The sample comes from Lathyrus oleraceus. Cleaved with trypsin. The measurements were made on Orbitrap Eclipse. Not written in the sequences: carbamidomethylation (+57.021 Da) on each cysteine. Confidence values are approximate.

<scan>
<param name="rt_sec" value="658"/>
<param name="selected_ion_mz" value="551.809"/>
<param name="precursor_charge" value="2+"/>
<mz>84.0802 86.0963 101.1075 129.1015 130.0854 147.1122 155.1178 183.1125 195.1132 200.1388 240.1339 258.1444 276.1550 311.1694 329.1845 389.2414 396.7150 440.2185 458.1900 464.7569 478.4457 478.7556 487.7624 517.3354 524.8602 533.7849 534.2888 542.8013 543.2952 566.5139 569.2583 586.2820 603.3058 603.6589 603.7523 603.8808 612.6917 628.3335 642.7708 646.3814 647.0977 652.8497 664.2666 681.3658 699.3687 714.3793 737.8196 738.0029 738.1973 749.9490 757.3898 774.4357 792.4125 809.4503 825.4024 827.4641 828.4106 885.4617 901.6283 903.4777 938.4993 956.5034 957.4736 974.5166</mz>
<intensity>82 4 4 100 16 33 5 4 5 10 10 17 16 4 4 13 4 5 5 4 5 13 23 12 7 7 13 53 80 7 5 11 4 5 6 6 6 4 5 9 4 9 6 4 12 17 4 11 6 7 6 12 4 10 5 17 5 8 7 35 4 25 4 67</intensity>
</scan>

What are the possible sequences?
KAEQEKLEK
Assignment confidence: 0.99

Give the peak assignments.
immonium K-17 (84.0802), immonium L/I (86.0963), a1 (101.1075), y1-18 (129.1015), y1-17 (130.0854), y1 (147.1122), b2-17 (183.1125), b2 (200.1388), y2-18 (258.1444), y2 (276.1550), b3-18 (311.1694), b3 (329.1845), y3 (389.2414), b4-17 (440.2185), AEQE internal (458.1900), b8^2 (478.7556), y8^2 (487.7624), y4 (517.3354), p-18^2 (542.8013), p-17^2 (543.2952), b5-17 (569.2583), b5 (586.2820), y5 (646.3814), b6 (714.3793), y6 (774.4357), b7-18 (809.4503), b7 (827.4641), y7-18 (885.4617), y7 (903.4777), b8-18 (938.4993), b8 (956.5034), y8 (974.5166)

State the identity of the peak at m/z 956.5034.
m/z 956.5034 = b8; the first 8 residues (KAEQEKLE), charge 1+.

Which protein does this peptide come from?
F1F0-ATPase inhibitor protein (KIW84_074404, A0A9D4ZWU1, Pisum sativum), residues 37 to 45.

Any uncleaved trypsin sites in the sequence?
2 missed: after K1 and K6.